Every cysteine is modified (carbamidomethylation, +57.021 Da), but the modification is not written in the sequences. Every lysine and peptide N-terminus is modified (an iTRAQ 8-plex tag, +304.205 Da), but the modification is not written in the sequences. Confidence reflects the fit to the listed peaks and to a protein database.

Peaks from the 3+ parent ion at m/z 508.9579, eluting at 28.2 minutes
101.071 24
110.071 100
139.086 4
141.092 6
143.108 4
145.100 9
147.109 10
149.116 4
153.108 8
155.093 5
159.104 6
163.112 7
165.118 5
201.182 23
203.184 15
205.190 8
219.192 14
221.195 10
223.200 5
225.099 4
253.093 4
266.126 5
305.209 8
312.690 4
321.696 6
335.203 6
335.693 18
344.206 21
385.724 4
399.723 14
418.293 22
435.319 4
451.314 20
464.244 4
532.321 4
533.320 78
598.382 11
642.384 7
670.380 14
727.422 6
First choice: LN(deam)HQEFK
ID confidence: very high
Next best: none
Monoisotopic mass: 1523.8558 Da
Precursor error: -2.5 ppm
Bond coverage: 6 of 6
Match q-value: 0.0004
Measured neutral mass: 1523.852 Da
Order not shown by the fragments: none
Ions assigned: 451.31: y1, 598.38: y2, 727.42: y3, 418.29: b1, 533.32: b2, 670.38: b3, 335.69: b3++, 399.72: b4++, 464.24: b5++, 642.38: a3, 253.09: int N(deam)H, 266.13: int HQ, 101.07: Q immonium, 110.07: H immonium, 305.21: intact tag

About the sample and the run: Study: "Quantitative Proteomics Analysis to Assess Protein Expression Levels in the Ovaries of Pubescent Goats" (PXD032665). The sample was taken from Capra hircus. Sample details: strain: Anhui white goat; material: ovary; itraq mix: prepubertal and pubertal ovaries. Protease for the digest: trypsin. Measured on Q Exactive HF.